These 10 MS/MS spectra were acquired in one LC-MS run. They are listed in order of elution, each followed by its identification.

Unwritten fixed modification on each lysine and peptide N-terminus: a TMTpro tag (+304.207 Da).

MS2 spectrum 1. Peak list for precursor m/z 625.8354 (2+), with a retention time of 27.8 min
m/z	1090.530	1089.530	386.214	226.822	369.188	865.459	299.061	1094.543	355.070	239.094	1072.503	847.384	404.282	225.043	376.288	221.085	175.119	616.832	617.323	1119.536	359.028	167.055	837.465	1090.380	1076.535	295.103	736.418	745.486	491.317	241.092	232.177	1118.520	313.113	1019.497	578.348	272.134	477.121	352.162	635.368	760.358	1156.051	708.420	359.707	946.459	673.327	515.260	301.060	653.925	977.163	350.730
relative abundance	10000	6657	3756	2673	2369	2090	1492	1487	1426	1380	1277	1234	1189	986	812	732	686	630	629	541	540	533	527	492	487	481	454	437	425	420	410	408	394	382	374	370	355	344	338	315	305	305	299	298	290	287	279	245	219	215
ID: VSSGTEPNR
P(correct): 99%
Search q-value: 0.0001
Identified fragments:
ion	m/z
y1 +R	175.12
y3 +PN	386.21
y4 +E	515.26
y6 +GT	673.33
y7 +S	760.36
y8 +S	847.38
b1 +V	404.28
b2 +S	491.32
b3 +S	578.35
b4 +G	635.37
b5 +T	736.42
b6 +E	865.46
y2-NH3	272.13
y3-NH3	369.19
a1	376.29
a5	708.42
a6	837.47
precursor-H2O^2+	616.83
precursor-NH3^2+	617.32

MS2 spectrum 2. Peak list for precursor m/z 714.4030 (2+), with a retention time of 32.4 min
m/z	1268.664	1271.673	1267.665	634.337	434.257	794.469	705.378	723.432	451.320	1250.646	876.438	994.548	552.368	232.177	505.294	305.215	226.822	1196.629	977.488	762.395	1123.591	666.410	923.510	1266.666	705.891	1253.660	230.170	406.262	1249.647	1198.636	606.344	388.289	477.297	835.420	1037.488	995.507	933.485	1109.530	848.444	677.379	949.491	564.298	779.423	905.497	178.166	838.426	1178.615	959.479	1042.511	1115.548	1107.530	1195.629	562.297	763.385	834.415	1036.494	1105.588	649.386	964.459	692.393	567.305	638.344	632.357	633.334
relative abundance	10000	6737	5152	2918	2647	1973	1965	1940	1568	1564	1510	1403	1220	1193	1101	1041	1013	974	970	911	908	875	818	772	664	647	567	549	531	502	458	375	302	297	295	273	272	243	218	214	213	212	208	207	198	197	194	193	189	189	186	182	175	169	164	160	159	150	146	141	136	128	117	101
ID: EAEAGNTK
P(correct): 99%
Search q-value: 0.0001
Identified fragments:
ion	m/z
y1 +K	451.32
y2 +T	552.37
y3 +N	666.41
y4 +G	723.43
y5 +A	794.47
y6 +E	923.51
y7 +A	994.55
b1 +E	434.26
b2 +A	505.29
b3 +E	634.34
b4 +A	705.38
b5 +G	762.40
b6 +N	876.44
b7 +T	977.49
y3-NH3	649.39
y6-H2O	905.50
b7-H2O	959.48
a1	406.26
a2	477.30
a3	606.34
a4	677.38
a6	848.44
a7	949.49
precursor-NH3^2+	705.89
intact tag	305.22

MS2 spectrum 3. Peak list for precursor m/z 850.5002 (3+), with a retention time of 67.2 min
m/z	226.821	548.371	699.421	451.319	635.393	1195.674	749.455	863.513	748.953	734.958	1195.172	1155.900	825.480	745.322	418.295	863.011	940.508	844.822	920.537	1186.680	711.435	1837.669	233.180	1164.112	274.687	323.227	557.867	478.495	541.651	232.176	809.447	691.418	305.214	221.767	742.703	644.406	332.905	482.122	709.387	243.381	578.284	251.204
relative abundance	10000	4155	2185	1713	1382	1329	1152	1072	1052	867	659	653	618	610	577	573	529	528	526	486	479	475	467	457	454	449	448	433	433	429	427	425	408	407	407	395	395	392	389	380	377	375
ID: IKQYQQVIDNYPK
P(correct): 99%
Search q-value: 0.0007
Identified fragments:
ion	m/z
y1 +K	451.32
y2 +P	548.37
y2^2+	274.69
y3 +Y	711.44
y4 +N	825.48
y5 +D	940.51
b1 +I	418.30
b5^2+	635.39
b6^2+ +Q	699.42
b7^2+ +V	748.95
b9^2+ +ID	863.01
precursor-NH3^3+	844.82
intact tag	305.21
b7^2+ iso1	749.46
b9^2+ iso1	863.51

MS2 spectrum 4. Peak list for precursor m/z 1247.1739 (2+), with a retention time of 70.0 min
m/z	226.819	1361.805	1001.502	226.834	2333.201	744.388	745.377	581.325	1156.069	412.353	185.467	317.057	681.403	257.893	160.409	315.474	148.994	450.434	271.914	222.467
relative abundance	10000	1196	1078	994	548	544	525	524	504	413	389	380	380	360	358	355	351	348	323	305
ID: FEYWAMPHKDEK
P(correct): 90%
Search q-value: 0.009
Identified fragments:
ion	m/z
y6	1361.81
y6^2+	681.40
b2 +FE	581.33
b3 +Y	744.39
b5 +WA	1001.50

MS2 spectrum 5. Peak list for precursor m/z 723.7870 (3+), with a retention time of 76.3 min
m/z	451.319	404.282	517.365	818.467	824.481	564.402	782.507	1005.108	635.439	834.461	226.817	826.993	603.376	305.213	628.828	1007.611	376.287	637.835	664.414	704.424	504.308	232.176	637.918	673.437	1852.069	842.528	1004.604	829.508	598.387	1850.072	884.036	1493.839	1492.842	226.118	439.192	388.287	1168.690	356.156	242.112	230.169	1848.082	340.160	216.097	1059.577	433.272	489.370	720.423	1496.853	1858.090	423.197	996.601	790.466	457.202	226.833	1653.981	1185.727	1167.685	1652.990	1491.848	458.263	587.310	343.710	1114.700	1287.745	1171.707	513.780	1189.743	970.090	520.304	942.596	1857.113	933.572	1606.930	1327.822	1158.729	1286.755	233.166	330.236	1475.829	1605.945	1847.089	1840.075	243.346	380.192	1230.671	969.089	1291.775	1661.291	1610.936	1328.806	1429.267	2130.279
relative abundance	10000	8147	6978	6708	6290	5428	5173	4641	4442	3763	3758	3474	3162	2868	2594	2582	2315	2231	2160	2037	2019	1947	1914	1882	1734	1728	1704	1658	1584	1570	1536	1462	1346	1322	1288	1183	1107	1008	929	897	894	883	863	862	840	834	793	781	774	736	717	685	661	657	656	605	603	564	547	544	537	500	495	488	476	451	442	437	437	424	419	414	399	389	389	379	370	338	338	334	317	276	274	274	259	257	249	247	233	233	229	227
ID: VIPLDKAPEFK
P(correct): 99%
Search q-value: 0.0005
Identified fragments:
ion	m/z
y1 +K	451.32
y2 +F	598.39
y4 +PE	824.48
y6 +KA	1327.82
y6^2+	664.41
y9 +PLD	1652.99
y9^2+	826.99
b1 +V	404.28
b2 +I	517.37
b5 +PLD	842.53
b6^2+ +K	637.92
b7^2+ +A	673.44
a1	376.29
a2	489.37
PLDKA internal	829.51
intact tag	305.21
y9 iso1	1653.98

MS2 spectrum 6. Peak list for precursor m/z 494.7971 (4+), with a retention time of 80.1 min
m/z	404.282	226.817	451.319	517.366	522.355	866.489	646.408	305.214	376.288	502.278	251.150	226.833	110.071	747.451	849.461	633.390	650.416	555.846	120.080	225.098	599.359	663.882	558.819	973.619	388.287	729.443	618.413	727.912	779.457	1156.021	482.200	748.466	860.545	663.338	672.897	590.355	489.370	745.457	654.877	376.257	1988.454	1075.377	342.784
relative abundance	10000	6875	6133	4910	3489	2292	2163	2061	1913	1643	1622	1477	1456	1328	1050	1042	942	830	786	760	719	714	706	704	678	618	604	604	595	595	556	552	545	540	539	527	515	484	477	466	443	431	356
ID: VLETILHSEQAK
P(correct): 99%
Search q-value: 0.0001
Identified fragments:
ion	m/z
y1 +K	451.32
y2 +A	522.36
y3 +Q	650.42
y4 +E	779.46
y5 +S	866.49
y6^2+ +H	502.28
y7^2+ +L	558.82
b1 +V	404.28
b2 +L	517.37
b3 +E	646.41
b4 +T	747.45
b5 +I	860.55
b6 +L	973.62
b7^2+ +H	555.85
b8^2+ +S	599.36
b9^2+ +E	663.88
b10^2+ +Q	727.91
y3-NH3	633.39
y5-NH3	849.46
b4-H2O	729.44
b8-H2O^2+	590.36
b9-H2O^2+	654.88
a1	376.29
a2	489.37
a3	618.41
HS internal	225.10
LH internal	251.15
HSEQ internal	482.20
imm(H)	110.07
intact tag	305.21

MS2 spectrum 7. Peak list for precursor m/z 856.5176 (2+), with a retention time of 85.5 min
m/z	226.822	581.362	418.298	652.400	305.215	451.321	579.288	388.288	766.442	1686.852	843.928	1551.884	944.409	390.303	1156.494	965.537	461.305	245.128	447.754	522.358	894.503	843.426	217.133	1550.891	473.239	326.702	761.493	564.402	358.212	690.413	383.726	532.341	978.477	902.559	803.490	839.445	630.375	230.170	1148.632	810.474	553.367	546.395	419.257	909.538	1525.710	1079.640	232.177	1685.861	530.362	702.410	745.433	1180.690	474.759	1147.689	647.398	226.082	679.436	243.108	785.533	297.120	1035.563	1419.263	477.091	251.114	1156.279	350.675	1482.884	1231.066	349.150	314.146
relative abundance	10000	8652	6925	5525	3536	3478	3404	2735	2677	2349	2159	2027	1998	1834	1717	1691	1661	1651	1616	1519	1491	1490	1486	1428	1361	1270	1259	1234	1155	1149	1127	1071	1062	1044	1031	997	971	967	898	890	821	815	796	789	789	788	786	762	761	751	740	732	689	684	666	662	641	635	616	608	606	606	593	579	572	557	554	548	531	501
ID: NITGIVMDLK
P(correct): 90%
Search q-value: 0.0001
Identified fragments:
ion	m/z
y1 +K	451.32
y2 +L	564.40
y3 +D	679.44
y4 +M	810.47
y5 +V	909.54
y7 +GI	1079.64
y8 +T	1180.69
y9^2+ +I	647.40
b1 +N	419.26
b2 +I	532.34
b4 +TG	690.41
b5 +I	803.49
b6 +V	902.56
b8 +MD	1148.63
y2-H2O	546.40
intact tag	305.22

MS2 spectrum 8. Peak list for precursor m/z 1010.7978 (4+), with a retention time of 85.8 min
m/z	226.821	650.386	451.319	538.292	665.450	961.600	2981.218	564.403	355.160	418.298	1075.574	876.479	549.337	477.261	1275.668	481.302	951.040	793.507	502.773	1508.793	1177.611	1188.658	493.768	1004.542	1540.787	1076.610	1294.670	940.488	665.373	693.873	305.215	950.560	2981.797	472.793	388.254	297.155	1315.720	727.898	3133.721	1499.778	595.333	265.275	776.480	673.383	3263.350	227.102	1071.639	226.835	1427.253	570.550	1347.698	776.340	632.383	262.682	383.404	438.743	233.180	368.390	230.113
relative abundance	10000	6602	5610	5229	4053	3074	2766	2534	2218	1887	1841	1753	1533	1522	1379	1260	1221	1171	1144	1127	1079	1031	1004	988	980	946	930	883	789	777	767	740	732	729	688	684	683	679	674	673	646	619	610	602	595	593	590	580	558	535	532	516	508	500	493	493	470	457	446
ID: IMTPEQALSAGVDYM(+15.99)VIGRPVTQSVDPAQTLK
P(correct): 90%
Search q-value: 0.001
Identified fragments:
ion	m/z
y1 +K	451.32
y2 +L	564.40
y3 +T	665.45
y4 +Q	793.51
y6 +PA	961.60
y6^2+	481.30
y15^2+	951.04
b1 +I	418.30
b2 +M	549.34
b3 +T	650.39
b5 +PE	876.48
b6 +Q	1004.54
b7 +A	1075.57
b8 +L	1188.66
y4-NH3	776.48
y4-H2O^2+	388.25
y6-NH3^2+	472.79
PE internal	227.10
TQ internal	230.11
PAQ internal	297.16
PEQ internal	355.16
intact tag	305.22

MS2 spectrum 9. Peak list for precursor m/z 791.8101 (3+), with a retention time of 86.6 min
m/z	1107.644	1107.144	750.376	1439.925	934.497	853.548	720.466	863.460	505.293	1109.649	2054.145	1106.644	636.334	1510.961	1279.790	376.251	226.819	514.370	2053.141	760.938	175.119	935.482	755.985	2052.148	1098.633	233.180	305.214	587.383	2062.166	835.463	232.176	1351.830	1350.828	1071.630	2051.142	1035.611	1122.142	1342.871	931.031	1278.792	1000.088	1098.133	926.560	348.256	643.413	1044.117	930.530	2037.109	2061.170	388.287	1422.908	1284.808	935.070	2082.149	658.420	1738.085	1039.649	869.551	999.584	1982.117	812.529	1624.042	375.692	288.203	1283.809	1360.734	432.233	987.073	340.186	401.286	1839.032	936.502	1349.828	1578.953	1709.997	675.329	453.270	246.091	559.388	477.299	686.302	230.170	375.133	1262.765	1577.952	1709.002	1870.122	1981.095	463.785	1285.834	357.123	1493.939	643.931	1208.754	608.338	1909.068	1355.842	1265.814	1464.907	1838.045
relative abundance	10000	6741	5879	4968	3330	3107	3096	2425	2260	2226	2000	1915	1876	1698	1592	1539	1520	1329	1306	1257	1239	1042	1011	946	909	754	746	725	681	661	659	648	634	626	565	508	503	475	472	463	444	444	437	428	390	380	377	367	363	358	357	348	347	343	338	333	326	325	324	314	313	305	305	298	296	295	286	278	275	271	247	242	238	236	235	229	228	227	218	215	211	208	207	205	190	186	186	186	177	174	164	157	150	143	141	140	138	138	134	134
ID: AEMNIAPGKPLELLLR
P(correct): 99%
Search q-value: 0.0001
Identified fragments:
ion	m/z
y1 +R	175.12
y2 +L	288.20
y3 +L	401.29
y4 +L	514.37
y5 +E	643.41
y7 +PL	853.55
y9 +GK	1342.87
y10 +P	1439.93
y10^2+	720.47
y11 +A	1510.96
y11^2+	755.99
y12 +I	1624.04
y12^2+	812.53
y13 +N	1738.09
y13^2+	869.55
y14^2+ +M	935.07
y15^2+ +E	999.58
b1 +A	376.25
b2 +E	505.29
b3 +M	636.33
b4 +N	750.38
b5 +I	863.46
b6 +A	934.50
b9^2+ +PGK	760.94
b12^2+ +PLE	930.53
b13^2+ +L	987.07
y10-NH3	1422.91
y11-NH3	1493.94
y14-NH3^2+	926.56
a1	348.26
a2	477.30
a3	608.34
a5	835.46
MN internal	246.09
PLE internal	340.19
EMN-H2O internal	357.12
EMN internal	375.13
PLEL internal	453.27
PGK internal	587.38
APGK internal	658.42
intact tag	305.21
b12^2+ iso1	931.03
y15^2+ iso1	1000.09

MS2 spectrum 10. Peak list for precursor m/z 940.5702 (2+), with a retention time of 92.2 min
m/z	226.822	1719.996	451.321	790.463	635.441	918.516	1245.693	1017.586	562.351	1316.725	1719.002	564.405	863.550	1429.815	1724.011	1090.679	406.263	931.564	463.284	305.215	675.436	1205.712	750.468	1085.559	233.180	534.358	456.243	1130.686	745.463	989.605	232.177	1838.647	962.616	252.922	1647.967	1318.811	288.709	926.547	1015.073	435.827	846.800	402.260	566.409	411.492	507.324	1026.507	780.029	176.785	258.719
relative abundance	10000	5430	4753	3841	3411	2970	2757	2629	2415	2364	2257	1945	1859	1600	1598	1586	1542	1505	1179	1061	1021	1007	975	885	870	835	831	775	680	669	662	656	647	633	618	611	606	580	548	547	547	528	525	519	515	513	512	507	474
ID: TGVLDQVLDALK
P(correct): 99%
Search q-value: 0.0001
Identified fragments:
ion	m/z
y1 +K	451.32
y2 +L	564.41
y3 +A	635.44
y4 +D	750.47
y5 +L	863.55
y6 +V	962.62
y7 +Q	1090.68
y8 +D	1205.71
y9 +L	1318.81
b1 +T	406.26
b2 +G	463.28
b3 +V	562.35
b4 +L	675.44
b5 +D	790.46
b6 +Q	918.52
b7 +V	1017.59
b8 +L	1130.69
b9 +D	1245.69
b10 +A	1316.73
b11 +L	1429.82
a3	534.36
precursor-H2O^2+	931.56
VLDQ internal	456.24
intact tag	305.22

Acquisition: The sample was digested using trypsin. Source instrument: Orbitrap Fusion Lumos.